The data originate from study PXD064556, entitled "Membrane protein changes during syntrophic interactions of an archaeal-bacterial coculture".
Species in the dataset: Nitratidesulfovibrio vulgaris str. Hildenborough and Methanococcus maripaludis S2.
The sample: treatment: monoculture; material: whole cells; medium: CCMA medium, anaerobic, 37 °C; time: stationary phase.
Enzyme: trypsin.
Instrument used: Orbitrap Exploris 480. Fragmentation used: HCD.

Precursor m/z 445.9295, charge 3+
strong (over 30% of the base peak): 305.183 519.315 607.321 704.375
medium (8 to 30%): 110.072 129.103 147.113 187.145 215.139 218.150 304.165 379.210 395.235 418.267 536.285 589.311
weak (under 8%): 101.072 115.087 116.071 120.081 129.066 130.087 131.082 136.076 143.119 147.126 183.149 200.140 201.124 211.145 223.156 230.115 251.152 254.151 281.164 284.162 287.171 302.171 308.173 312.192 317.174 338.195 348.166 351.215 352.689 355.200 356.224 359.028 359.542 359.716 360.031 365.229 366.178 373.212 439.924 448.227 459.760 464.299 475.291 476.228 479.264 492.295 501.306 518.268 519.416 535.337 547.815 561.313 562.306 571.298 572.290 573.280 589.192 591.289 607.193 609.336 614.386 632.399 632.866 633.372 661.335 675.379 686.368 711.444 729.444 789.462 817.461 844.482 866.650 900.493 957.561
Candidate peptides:
1) AGLHIDPITISAK: 75%
2) AGLHIDPLTISAK: 25%
Measured neutral mass: 1334.767 Da
Peak assignments (best match): {"147.113": "y1", "218.150": "y2", "305.183": "y3", "418.267": "y4", "519.315": "y5", "632.399": "y6", "365.229": "y7²⁺", "844.482": "y8", "957.561": "y9", "547.815": "y10²⁺", "632.866": "y12²⁺", "129.066": "b2", "379.210": "b4", "492.295": "b5", "607.321": "b6", "304.165": "b6²⁺", "704.375": "b7", "352.689": "b7²⁺", "817.461": "b8", "459.760": "b9²⁺", "129.103": "y1-H2O", "130.087": "y1-NH3", "200.140": "y2-H2O", "201.124": "y2-NH3", "287.171": "y3-H2O", "501.306": "y5-H2O", "614.386": "y6-H2O", "711.444": "y7-H2O", "356.224": "y7-H2O²⁺", "589.311": "b6-H2O", "686.368": "b7-H2O", "900.493": "b9-H2O", "101.072": "a2", "351.215": "a4", "464.299": "a5", "789.462": "a8", "439.924": "parent-H2O³⁺", "183.149": "int(PI-CO)", "187.145": "int(IT-CO)", "211.145": "int(PI)", "215.139": "int(IT)", "223.156": "int(LH-CO)", "251.152": "int(LH)", "284.162": "int(TIS-H2O)", "302.171": "int(TIS)", "308.173": "int(GLH)", "312.192": "int(PIT)", "366.178": "int(HID)", "373.212": "int(TISA)", "479.264": "int(LHID)", "110.072": "imm H", "633.372": "y12²⁺ iso1"}